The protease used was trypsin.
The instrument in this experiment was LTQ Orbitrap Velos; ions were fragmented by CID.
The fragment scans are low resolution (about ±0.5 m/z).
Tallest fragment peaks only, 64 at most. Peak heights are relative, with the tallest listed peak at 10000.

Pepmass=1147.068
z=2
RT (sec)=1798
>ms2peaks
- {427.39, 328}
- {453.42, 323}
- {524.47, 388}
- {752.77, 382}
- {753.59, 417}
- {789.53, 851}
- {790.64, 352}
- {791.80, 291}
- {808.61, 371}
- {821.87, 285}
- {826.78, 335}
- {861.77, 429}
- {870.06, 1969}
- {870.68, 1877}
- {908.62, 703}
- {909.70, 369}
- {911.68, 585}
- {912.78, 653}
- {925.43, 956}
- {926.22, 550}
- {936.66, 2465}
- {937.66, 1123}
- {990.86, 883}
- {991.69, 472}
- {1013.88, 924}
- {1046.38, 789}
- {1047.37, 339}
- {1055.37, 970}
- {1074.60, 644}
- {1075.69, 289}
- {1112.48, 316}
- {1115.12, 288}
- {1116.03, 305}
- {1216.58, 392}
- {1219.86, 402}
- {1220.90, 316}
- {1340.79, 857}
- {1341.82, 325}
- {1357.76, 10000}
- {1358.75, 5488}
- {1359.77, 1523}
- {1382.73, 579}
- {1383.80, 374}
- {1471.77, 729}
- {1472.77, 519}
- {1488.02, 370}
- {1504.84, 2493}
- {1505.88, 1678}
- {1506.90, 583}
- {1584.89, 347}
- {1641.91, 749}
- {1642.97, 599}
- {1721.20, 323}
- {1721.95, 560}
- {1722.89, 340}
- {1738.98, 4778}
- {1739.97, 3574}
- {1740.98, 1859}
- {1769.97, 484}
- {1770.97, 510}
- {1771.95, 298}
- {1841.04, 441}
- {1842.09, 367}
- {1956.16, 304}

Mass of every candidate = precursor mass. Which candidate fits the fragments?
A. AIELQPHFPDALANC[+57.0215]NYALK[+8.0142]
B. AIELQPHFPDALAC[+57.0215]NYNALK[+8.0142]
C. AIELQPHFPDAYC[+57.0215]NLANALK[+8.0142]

Selected: C, AIELQPHFPDAYC[+57.0215]NLANALK[+8.0142]. The b and y ions that match come to 15 for A, 17 for B and 21 for C.

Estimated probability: 99%
Assigned peaks: 453.42 y(4), 524.47 y(5) +A, 911.68 y(8) +C[+57.0215]NL, 1074.60 y(9) +Y, 1357.76 y(12) +PDA, 1504.84 y(13) +F, 1641.91 y(14) +H, 1738.98 y(15) +P, 870.06 y(15)^2+, 990.86 y(17)^2+ +LQ, 1055.37 y(18)^2+ +E, 427.39 b(4), 789.53 b(7) +QPH, 936.66 b(8) +F, 1382.73 b(12), 1769.97 b(15) +C[+57.0215]NL, 1841.04 b(16) +A, 1013.88 b(18)^2+ +NA, 1340.79 y(12)-17, 1721.95 y(15)-17, 908.62 a(8), 790.64 b(7) M+1, 937.66 b(8) M+1, 1075.69 y(9) M+1, 1341.82 y(12)-17 M+1, 1358.75 y(12) M+1, 1383.80 b(12) M+1, 1505.88 y(13) M+1, 1642.97 y(14) M+1, 1722.89 y(15)-17 M+1, 1739.97 y(15) M+1, 1770.97 b(15) M+1, 1842.09 b(16) M+1